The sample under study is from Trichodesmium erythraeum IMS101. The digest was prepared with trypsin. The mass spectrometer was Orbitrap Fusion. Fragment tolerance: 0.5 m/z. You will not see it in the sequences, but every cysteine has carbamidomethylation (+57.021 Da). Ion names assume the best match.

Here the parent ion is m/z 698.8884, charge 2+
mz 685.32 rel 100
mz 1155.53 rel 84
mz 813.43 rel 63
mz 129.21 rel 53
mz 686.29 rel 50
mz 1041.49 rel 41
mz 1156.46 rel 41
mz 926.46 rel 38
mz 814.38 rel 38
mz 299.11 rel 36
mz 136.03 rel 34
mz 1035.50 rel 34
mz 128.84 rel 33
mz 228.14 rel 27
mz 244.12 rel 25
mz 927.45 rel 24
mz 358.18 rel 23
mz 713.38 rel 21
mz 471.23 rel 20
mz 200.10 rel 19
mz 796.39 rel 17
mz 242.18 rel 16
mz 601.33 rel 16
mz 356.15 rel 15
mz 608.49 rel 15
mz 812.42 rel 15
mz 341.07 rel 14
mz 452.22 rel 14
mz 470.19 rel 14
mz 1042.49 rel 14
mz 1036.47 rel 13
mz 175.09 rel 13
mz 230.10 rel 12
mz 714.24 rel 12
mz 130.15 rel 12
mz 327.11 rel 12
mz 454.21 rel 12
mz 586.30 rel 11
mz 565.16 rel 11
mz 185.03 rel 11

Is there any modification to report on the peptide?
No modification to report.

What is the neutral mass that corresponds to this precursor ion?
From (m/z − 1.00728) × 2 we get 1395.762 Da.

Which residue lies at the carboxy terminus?
The residue is arginine (R).

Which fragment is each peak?
175.09	y1
242.18	b2
356.15	b3
454.21	b4-NH3
471.23	b4
685.32	y5
686.29	y5 M+1
796.39	y6-NH3
813.43	y6
814.38	y6 M+1
926.46	y7
927.45	y7 M+1
1041.49	y8
1042.49	y8 M+1
1155.53	y9
1156.46	y9 M+1

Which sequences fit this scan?
LKNDIQPWQVR
Estimated probability: 0.99